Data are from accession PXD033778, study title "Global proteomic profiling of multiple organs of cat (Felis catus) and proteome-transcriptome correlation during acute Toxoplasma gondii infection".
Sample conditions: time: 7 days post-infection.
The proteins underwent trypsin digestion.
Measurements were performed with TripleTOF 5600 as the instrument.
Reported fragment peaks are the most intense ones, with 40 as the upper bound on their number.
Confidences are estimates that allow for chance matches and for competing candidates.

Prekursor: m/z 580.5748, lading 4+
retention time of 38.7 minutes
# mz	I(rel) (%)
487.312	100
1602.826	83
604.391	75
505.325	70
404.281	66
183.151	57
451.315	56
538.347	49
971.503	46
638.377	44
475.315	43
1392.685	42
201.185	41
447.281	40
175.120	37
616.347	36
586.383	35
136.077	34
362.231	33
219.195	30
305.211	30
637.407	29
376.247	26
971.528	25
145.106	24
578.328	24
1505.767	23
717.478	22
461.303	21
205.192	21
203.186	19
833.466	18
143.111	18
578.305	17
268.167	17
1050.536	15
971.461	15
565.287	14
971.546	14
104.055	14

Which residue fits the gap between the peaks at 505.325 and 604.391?
For a gap of 99.066, the match is valine (V), with residue mass 99.068.

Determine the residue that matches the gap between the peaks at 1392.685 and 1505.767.
Here the gap is 113.082, a match for leucine or isoleucine (L/I) with its residue mass of 113.084.

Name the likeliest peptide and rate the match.
- (+304.21)-VTVIPIGIGDRYDEAQLR, probability 0.99

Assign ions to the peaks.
[(175.120, "y1"), (616.347, "y5"), (1050.536, "y8"), (1392.685, "y12"), (1505.767, "y13"), (1602.826, "y14"), (404.281, "b1"), (505.325, "b2"), (604.391, "b3"), (717.478, "b4"), (487.312, "b2-H2O"), (586.383, "b3-H2O"), (268.167, "PIG internal"), (136.077, "immonium Y"), (305.211, "tag ion")]

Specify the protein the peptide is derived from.
von Willebrand factor (VWF, A0ABI7ZWC1), residues 1891 to 1908.

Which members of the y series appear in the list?
y1, y5, y8, y12, y13 and y14.

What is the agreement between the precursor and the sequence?
Against the calculated m/z of 580.5798, the error is -8.6 ppm.